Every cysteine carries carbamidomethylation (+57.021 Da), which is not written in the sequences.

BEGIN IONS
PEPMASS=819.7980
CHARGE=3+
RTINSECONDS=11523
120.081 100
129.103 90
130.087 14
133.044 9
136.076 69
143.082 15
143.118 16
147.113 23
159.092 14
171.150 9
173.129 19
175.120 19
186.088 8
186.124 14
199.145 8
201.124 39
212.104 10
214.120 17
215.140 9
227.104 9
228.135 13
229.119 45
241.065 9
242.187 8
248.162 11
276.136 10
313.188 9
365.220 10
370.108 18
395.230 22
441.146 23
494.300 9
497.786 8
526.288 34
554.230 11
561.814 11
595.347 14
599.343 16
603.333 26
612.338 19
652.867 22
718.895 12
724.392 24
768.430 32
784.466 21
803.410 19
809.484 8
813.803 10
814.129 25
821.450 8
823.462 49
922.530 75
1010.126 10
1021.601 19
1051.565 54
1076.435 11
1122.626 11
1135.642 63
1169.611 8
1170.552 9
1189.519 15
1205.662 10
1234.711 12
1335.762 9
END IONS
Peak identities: immonium F at 120.081; y1-H2O at 129.103; y1-NH3 at 130.087; y1 at 147.113; internal VV-CO at 171.150; internal NA at 186.088; internal VN-CO at 186.124; internal VV at 199.145; a2 at 201.124; internal VN at 214.120; internal EP at 227.104; internal LN at 228.135; b2 at 229.119; internal LK at 242.187; y2 at 248.162; internal VNV at 313.188; y3 at 395.230; y4 at 494.300; b9++ at 497.786; b11++ at 561.814; y5 at 595.347; b5 at 599.343; b12-H2O++ at 603.333; b12++ at 612.338; b13-H2O++ at 652.867; b14++ at 718.895; y6 at 724.392; b15++ at 768.430; b7 at 809.484; y7 at 823.462; y8 at 922.530; y9 at 1021.601; b11 at 1122.626; y10 at 1135.642; b12-H2O at 1205.662; y11 at 1234.711; y12 at 1335.762
Ranked matches: {"VELKEPLNAGATVNVVVETVFTK": "very high, 99%"}
PTMs: none | Calculated mass: 2456.3526 Da | Precursor mass error: +7.9 ppm | Explained intensity: 65% | Bond coverage: 16 of 22 | From protein: Dolichyl-diphosphooligosaccharide--protein glycosyltransferase subunit 1 (A0A8R1WP08) | Residues: 113-135 | Residues the ladder does not order: V1-E2, L3-E5, P6-L7, N8-A9, G10-A11

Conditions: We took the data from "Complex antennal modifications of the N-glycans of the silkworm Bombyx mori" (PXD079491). Sampled organism(s): Bombyx mori. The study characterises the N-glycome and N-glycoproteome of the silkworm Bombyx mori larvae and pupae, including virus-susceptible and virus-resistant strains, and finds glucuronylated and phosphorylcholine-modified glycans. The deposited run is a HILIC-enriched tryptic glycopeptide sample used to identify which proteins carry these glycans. Silkworm proteins, HILIC-enriched and trypsin-digested in solution (or gel bands in-gel digested), run on an Ultimate 3000 nano-HPLC with PepMap precolumn and a Q Exactive HF by LC-MS/MS. Sample conditions: extract: HILIC glycopeptide enrichment, trypsin in-solution digest. The protease used was trypsin. MS/MS on Q Exactive HF, fragmentation by HCD.